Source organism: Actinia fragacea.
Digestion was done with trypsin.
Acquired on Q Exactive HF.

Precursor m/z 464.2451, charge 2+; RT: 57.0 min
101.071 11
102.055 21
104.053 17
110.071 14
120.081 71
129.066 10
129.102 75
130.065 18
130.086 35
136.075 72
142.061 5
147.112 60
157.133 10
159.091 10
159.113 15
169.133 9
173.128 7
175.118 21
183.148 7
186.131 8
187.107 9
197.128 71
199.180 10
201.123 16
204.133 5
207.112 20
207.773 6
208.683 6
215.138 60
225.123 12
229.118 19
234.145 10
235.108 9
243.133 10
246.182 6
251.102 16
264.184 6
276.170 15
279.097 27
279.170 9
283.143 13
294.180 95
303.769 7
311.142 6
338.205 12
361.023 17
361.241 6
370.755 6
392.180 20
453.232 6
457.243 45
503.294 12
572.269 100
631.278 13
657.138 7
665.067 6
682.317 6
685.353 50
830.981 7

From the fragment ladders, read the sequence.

For precursor m/z 464.2451 and charge 2+: neutral mass 926.476 Da.

y series (read from the C-terminus; start 19.018, water plus a proton):
y1 147.112: +128.094 = K
y2 294.180: +147.068 = F
y3 457.243: +163.063 = Y
y4 572.269: +115.026 = D
y5 685.353: +113.084 = L/I
From: last y ion; to: whole peptide (MH+); difference: 242.13 = a gap consistent with E + L/I, or K + N

Sequence with mass gaps: [gap 242.13]LDYFK. Any L could be I.

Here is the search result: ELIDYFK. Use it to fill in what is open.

The gap of 242.13 is EL, calculated 242.127.
Total: 926.475 Da calculated, 926.476 Da from the precursor.

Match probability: 0.99
What each peak is:
572.269 → y4
294.180 → y2
129.102 → y1-H2O
136.075 → immonium Y
120.081 → immonium F
215.138 → a2
147.112 → y1
685.353 → y5
457.243 → y3
130.086 → y1-NH3
279.097 → internal DY
102.055 → a1
392.180 → internal IDY
229.118 → internal ID
251.102 → internal DY-CO
201.123 → internal ID-CO
276.170 → y2-H2O
225.123 → b2-H2O
338.205 → b3-H2O
243.133 → b2
453.232 → b4-H2O